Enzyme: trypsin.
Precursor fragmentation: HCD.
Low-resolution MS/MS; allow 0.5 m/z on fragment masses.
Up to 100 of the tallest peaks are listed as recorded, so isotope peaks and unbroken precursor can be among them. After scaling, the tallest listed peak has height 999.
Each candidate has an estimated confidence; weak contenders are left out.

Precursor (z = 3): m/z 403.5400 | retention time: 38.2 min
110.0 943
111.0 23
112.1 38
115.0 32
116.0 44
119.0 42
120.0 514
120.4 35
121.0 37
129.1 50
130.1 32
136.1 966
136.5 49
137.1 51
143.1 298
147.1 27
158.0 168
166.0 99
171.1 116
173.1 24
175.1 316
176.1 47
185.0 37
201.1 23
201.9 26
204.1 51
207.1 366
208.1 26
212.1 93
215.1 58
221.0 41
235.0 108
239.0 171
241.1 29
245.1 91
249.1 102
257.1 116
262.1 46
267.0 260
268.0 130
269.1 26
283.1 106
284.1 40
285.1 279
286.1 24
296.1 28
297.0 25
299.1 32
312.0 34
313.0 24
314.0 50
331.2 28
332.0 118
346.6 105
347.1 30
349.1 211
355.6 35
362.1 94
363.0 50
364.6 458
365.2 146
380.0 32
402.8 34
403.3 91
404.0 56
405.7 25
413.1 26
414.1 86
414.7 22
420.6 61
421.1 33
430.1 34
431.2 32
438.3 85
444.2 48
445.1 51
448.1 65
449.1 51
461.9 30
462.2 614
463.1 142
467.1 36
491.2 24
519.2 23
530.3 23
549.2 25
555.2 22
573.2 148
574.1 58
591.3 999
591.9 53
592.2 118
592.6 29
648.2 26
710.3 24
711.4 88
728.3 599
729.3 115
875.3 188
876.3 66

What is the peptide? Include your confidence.
VAYFHELSSR
Confidence: 0.99
Other candidates: none in contention

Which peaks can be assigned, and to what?
591.3: y5, 136.1: imm(Y), 110.0: imm(H), 462.2: y4, 728.3: y6, 120.0: imm(F), 364.6: y6²⁺, 175.1: y1, 143.1: a2, 349.1: y3, 875.3: y7, 158.0: y1-NH3, 463.1: y4 M+1, 332.0: y3-NH3, 171.1: b2, 729.3: y6 M+1, 245.1: y2-NH3, 438.3: y7²⁺, 876.3: y7 M+1, 444.2: y4-H2O, 262.1: y2, 296.1: y5²⁺, 555.2: y9²⁺